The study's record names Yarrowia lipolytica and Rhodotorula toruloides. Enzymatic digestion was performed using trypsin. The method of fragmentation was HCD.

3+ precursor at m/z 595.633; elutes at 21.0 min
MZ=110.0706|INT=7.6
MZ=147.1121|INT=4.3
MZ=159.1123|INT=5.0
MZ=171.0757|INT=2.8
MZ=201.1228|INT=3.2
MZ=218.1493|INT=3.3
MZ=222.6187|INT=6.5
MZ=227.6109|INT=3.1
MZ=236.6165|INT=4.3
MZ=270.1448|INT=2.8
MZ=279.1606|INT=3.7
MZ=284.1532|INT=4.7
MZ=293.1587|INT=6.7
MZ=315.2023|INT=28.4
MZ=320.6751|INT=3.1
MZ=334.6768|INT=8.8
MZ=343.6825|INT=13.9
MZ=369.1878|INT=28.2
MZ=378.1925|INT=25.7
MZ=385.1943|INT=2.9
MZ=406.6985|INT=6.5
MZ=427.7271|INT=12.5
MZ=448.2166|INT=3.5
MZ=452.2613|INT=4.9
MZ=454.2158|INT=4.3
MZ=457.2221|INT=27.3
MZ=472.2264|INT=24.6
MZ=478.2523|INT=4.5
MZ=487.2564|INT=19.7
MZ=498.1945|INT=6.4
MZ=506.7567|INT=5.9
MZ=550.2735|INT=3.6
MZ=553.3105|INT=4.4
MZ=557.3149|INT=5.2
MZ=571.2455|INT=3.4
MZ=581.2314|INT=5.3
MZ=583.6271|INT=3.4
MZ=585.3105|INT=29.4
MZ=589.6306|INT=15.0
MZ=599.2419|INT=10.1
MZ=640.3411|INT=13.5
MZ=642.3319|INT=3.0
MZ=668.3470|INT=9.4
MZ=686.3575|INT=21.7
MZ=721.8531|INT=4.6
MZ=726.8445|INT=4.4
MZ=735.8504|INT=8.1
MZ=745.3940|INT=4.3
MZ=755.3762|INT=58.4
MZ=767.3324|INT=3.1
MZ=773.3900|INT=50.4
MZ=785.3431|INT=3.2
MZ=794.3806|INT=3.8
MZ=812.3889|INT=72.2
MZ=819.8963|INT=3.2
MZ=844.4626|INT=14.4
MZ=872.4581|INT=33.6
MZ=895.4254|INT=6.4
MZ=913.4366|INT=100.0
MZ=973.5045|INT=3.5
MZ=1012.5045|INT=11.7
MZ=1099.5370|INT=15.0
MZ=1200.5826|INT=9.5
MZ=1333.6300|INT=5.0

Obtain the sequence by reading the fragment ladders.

Neutral precursor mass: 1783.877 Da, from m/z 595.633 at charge 3+.

Start at 19.018 (water plus a proton) and follow the y series from the C-terminus:
y1 147.1121: +128.0943 = K
y2 218.1493: +71.0372 = A
y3 315.2023: +97.0530 = P
y4 452.2613: +137.0590 = H
y5 553.3105: +101.0492 = T
y6 640.3411: +87.0306 = S
y8 812.3889: +172.0478 = a gap that may be D + G (this step gives no order)
y9 913.4366: +101.0477 = T
y10 1012.5045: +99.0679 = V
y11 1099.5370: +87.0325 = S
y12 1200.5826: +101.0456 = T
The gap from the last y ion to the whole peptide (MH+) is 584.30, which corresponds to a stretch of undetermined residues

b series read N-terminus first; origin at a proton (1.007):
b(n) 385.1943: +384.1870 = a stretch of undetermined residues
b(n) 472.2264: +87.0321 = S
b(n) 585.3105: +113.0841 = L/I
b(n) 686.3575: +101.0470 = T
b(n) 773.3900: +87.0325 = S
b(n) 872.4581: +99.0681 = V
b(n) 973.5045: +101.0464 = T
b(n) 1333.6300: +360.1255 = a stretch of undetermined residues

The steps fix (384.1870 Da)SLTSVT(172.0478 Da)STHPAK, where a mass stands for residues that they leave open. Leu and Ile weigh the same, so both are written L.

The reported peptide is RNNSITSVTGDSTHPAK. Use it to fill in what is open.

RNN accounts for the 384.1870 gap (calc. 384.187).
GD accounts for the 172.0478 gap (calc. 172.048).
Calculated mass 1783.881 Da; observed 1783.877 Da.

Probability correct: 99%
Peak identities:
m/z 913.4366: y9
m/z 812.3889: y8
m/z 773.3900: b7
m/z 872.4581: b8
m/z 585.3105: b5
m/z 315.2023: y3
m/z 457.2221: y9^2
m/z 472.2264: b4
m/z 686.3575: b6
m/z 487.2564: b9^2
m/z 589.6306: precursor-H2O^3
m/z 1099.5370: y11
m/z 844.4626: a8
m/z 343.6825: b6^2
m/z 640.3411: y6
m/z 427.7271: b8-H2O^2
m/z 1012.5045: y10
m/z 1200.5826: y12
m/z 668.3470: b6-H2O
m/z 334.6768: b6-H2O^2
m/z 735.8504: b14^2
m/z 110.0706: imm H
m/z 293.1587: b5^2
m/z 406.6985: y8^2
m/z 895.4254: y9-H2O
m/z 506.7567: y10^2
m/z 557.3149: a5
m/z 1333.6300: b13
m/z 452.2613: y4
m/z 284.1532: b5-H2O^2
m/z 478.2523: b9-H2O^2
m/z 726.8445: b14-H2O^2
m/z 553.3105: y5
m/z 745.3940: a7
m/z 236.6165: b4^2
m/z 147.1121: y1
m/z 454.2158: b4-H2O
m/z 794.3806: y8-H2O
m/z 550.2735: y11^2
m/z 448.2166: y9-H2O^2
m/z 973.5045: b9
m/z 218.1493: y2
m/z 819.8963: b16^2
m/z 201.1228: y2-NH3
m/z 320.6751: y6^2
m/z 227.6109: b4-H2O^2
m/z 385.1943: b3